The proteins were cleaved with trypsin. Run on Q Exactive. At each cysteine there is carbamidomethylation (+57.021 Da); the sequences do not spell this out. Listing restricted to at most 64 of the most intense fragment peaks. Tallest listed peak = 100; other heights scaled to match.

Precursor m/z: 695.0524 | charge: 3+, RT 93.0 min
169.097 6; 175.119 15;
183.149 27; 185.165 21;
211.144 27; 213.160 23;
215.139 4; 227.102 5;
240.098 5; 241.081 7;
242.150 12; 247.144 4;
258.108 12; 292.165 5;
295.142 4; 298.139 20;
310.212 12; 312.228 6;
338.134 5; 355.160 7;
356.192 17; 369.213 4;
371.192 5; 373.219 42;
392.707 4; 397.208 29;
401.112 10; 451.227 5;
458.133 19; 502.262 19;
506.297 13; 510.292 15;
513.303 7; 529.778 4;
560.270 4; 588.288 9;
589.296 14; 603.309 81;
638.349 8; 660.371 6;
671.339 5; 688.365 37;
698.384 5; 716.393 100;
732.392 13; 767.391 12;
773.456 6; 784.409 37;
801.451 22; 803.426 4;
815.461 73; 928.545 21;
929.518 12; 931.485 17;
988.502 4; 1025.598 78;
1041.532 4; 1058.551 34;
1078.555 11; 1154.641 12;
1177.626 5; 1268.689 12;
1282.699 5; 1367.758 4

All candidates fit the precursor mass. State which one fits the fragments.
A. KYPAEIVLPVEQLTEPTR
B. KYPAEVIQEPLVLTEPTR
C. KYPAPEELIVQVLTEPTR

Answer: B (KYPAEVIQEPLVLTEPTR).

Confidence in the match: 99%
Assigned peaks: 175.119 y1, 373.219 y3, 502.262 y4, 603.309 y5, 716.393 y6, 815.461 y7, 928.545 y8, 1025.598 y9, 513.303 y9++, 1154.641 y10, 1282.699 y11, 292.165 b2, 589.296 b5, 688.365 b6, 801.451 b7, 1058.551 b9, 529.778 b9++, 1268.689 b11, 1367.758 b12, 356.192 y3-NH3, 671.339 b6-NH3, 1041.532 b9-NH3, 660.371 a6, 773.456 a7, 169.097 PA internal, 183.149 PL-CO internal, 185.165 VI-CO internal, 211.144 PL internal, 213.160 VI internal, 215.139 LT internal, 227.102 EP internal, 240.098 QE-H2O internal, 242.150 IQ internal, 258.108 QE internal, 298.139 PAE internal, 310.212 PLV internal, 355.160 QEP internal, 371.192 IQE internal, 397.208 PAEV internal, 510.292 PAEVI internal, 638.349 PAEVIQ internal